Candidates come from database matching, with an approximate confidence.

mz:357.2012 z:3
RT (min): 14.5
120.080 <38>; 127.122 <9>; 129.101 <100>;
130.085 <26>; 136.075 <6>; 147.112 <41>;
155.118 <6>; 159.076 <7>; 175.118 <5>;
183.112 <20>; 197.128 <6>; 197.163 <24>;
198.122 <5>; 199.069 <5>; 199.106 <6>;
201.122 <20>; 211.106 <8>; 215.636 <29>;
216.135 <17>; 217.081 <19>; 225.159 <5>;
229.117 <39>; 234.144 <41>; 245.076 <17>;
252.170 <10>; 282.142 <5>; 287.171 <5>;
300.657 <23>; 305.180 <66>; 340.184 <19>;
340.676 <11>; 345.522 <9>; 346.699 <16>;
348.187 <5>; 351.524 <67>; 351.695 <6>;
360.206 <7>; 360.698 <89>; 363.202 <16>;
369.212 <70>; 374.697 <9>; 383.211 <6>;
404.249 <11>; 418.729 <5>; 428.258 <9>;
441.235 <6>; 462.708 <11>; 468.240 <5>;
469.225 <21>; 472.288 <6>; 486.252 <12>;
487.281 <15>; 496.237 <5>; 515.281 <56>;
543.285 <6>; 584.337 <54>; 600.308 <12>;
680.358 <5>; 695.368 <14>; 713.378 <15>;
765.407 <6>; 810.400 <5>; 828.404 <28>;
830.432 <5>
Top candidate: KLDEPT(-18.01)VASK, high
Molecular formula: C47H80N12O16
Mass error: +0.2 ppm
Matched intensity: 48%
Backbone bonds with an ion: 8 of 9
Measured neutral mass: 1068.582 Da
Order taken from the database: K1-L2
Matched peaks: 129.101 [y1-H2O], 130.085 [y1-NH3], 147.112 [y1], 216.135 [y2-H2O], 225.159 [b2-NH3], 234.144 [y2], 287.171 [y3-H2O], 305.180 [y3], 340.184 [b3-NH3], 348.187 [y7-H2O 2+], 351.524 [precursor-NH3 3+], 374.697 [b7-NH3 2+], 383.211 [b7 2+], 404.249 [y4], 418.729 [b8 2+], 468.240 [b4-H2O], 469.225 [b4-NH3], 486.252 [b4], 487.281 [y5], 584.337 [y6], 695.368 [y7-H2O], 713.378 [y7], 765.407 [b7], 810.400 [y8-H2O], 828.404 [y8]

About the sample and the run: The material is from Caenorhabditis elegans. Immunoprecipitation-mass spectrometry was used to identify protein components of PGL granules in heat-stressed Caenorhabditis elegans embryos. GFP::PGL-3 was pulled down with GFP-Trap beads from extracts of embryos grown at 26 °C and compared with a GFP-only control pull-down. Experimental condition: material: embryos; treatment: heat stress (26 °C); extract: GFP-Trap immunoprecipitation. Proteins were digested with trypsin. Fragmentation by HCD; spectra measured on Orbitrap Exploris 480.